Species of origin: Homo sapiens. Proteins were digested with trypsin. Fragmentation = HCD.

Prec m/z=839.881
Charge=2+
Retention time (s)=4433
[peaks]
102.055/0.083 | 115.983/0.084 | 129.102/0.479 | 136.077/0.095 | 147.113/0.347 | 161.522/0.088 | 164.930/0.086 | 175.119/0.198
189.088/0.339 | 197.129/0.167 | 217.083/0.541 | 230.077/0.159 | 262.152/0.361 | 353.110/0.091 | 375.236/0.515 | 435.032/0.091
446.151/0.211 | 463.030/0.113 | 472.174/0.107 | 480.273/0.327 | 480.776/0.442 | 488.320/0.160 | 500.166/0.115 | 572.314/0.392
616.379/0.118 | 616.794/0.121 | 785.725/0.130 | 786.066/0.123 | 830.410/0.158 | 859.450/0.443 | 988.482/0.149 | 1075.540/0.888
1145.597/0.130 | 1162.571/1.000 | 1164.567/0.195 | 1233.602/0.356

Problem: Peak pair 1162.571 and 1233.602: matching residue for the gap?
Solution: Between the peaks lies a gap of 71.031, matching alanine (A), for which the residue mass is 71.037.

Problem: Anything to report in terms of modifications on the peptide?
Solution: No, there is none to report.

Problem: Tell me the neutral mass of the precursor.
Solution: 1677.747 Da, from (m/z − 1.00728) × 2.

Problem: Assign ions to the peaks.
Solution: 102.055 -> E immonium | 175.119 -> y1 | 189.088 -> a2 | 217.083 -> b2 | 230.077 -> ND internal | 262.152 -> y2 | 375.236 -> y3 | 446.151 -> b4 | 488.320 -> y4 | 500.166 -> b5-NH3 | 616.379 -> y5 | 1075.540 -> y9 | 1162.571 -> y10 | 1233.602 -> y11

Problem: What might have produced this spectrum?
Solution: SENDASSENEQLLSR
P(correct): 99%